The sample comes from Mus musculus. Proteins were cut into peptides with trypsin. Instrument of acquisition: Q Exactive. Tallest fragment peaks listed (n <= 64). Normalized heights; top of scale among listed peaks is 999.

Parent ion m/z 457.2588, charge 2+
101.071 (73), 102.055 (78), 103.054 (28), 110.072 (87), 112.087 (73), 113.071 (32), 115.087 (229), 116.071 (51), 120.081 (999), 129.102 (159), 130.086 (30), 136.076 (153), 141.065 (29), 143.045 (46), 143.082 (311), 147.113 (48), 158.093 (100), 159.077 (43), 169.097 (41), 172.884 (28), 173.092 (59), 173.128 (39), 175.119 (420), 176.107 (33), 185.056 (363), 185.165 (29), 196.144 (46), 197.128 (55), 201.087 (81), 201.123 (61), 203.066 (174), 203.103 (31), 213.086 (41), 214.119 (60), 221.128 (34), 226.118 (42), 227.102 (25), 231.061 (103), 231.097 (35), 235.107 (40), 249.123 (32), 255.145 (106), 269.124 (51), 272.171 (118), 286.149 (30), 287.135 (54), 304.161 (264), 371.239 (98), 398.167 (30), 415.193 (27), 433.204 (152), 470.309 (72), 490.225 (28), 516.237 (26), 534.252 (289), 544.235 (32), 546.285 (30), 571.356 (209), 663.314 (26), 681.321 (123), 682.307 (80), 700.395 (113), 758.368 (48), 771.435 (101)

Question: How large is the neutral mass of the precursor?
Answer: 912.503 Da, where the mass equals 2 times (m/z − 1.00728).

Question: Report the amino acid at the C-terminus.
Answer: R (arginine).

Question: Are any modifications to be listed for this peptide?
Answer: No reportable modification.

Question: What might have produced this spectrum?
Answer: AAAETVVPR
Conf.: 0.99
Lower-ranked matches: none in contention

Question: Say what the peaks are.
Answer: 175.12 is y1 | 143.08 is b2 | 115.09 is a2 | 571.36 is y5 | 272.17 is y2 | 700.40 is y6 | 255.15 is y2-NH3 | 771.44 is y7 | 158.09 is y1-NH3 | 371.24 is y3 | 102.06 is imm. E | 112.09 is imm. R-NH3 | 470.31 is y4 | 214.12 is b3

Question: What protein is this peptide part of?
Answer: NCK-interacting protein with SH3 domain (Nckipsd, Q9ESJ4), residues 294 to 302.

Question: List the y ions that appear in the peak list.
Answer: y1, y2, y3, y4, y5, y6 and y7.

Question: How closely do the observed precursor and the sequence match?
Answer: Calculated m/z 457.2587 implies an error of +0.2 ppm.